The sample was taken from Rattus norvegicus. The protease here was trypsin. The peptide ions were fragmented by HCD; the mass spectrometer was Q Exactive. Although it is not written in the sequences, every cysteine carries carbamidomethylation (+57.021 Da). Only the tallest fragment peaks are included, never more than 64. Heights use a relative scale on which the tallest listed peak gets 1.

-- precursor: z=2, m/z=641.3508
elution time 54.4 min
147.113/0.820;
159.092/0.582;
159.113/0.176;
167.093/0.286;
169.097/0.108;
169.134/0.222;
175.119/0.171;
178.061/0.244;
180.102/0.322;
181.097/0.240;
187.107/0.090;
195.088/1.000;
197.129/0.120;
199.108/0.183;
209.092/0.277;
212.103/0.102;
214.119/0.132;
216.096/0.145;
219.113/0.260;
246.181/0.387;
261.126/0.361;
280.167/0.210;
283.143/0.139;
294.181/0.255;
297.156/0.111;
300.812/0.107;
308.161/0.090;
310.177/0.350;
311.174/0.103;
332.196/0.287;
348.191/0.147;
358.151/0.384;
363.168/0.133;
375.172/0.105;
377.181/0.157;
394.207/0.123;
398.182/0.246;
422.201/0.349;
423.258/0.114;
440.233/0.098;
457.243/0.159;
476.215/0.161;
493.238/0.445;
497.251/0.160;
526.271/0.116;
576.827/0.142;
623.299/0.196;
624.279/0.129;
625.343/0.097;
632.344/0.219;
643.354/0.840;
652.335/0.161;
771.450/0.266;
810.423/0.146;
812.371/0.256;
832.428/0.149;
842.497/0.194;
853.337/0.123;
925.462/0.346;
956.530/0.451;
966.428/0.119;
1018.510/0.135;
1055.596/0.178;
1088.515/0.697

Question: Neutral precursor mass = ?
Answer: Applying (m/z − 1.00728) × 2 yields 1280.687 Da.

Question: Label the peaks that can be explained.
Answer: y1 = 147.113; y2 = 246.181; y5 = 643.354; y6 = 771.450; y8 = 956.530; y9 = 1055.596; y10^2 = 576.827; b2-H2O = 209.092; b3-H2O = 308.161; b4-H2O = 422.201; b5-H2O = 493.238; b6-H2O^2 = 311.174; b8-H2O = 832.428; b9-H2O = 1018.510; a2 = 199.108; parent-H2O^2 = 632.344; internal PNW = 398.182; internal PNWV = 497.251; imm(W) = 159.092

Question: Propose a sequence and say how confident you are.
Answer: EPVNAKPNWVK
Confidence: 99%

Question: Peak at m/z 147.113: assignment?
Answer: Assignment for m/z 147.113: y1, i.e. the last residue (K), charge 1+.